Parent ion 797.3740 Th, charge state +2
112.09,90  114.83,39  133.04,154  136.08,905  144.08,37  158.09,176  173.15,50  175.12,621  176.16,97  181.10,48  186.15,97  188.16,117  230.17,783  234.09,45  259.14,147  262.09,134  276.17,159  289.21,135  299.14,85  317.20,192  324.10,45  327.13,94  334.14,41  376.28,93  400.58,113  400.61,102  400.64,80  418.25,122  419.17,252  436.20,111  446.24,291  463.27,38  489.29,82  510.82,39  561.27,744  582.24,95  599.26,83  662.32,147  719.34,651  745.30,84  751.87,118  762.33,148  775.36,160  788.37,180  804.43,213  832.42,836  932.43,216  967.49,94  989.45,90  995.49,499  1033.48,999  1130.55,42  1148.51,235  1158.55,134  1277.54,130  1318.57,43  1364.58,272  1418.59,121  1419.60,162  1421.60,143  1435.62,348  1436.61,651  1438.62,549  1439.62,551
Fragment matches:
mz,ion
175.12,y1 +R
276.17,y2 +T
436.20,y3 +C[+57.0215]
599.26,y4 +Y
762.33,y5 +Y
932.43,y7 +GI
1033.48,y8 +T
1148.51,y9 +D
1277.54,y10 +E
317.20,b1 +[+229.1629]-S
446.24,b2 +E
561.27,b3 +D
662.32,b4 +T
719.34,b5 +G
832.42,b6 +I
995.49,b7 +Y
1158.55,b8 +Y
158.09,y1-NH3
259.14,y2-NH3
419.17,y3-NH3
582.24,y4-NH3
745.30,y5-NH3
289.21,a1
418.25,a2
804.43,a6
967.49,a7
1130.55,a8
788.37,parent-H2O^2
234.09,int. C[+57.0215]T-CO
262.09,int. C[+57.0215]T
299.14,int. YY-CO
324.10,int. YC[+57.0215]
327.13,int. YY
112.09,imm(R-NH3)
133.04,imm(C(cam))
136.08,imm(Y)
230.17,cleaved tag
First choice: [+229.1629]-SEDTGIYYC[+57.0215]TR (almost certain)
PTMs: a TMT 6/10/11-plex tag on the N-terminus and carbamidomethylation on C9
Chemical formula: C65[13C]4H105N16[15N]O24S
Theoretical neutral mass: 1592.7344 Da
Measured neutral mass: 1592.733 Da
Order taken from the database: none

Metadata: Taxon: Rattus norvegicus. Proteins were proteolysed with trypsin. The measurements used Q Exactive as the mass spectrometer and HCD for fragmentation.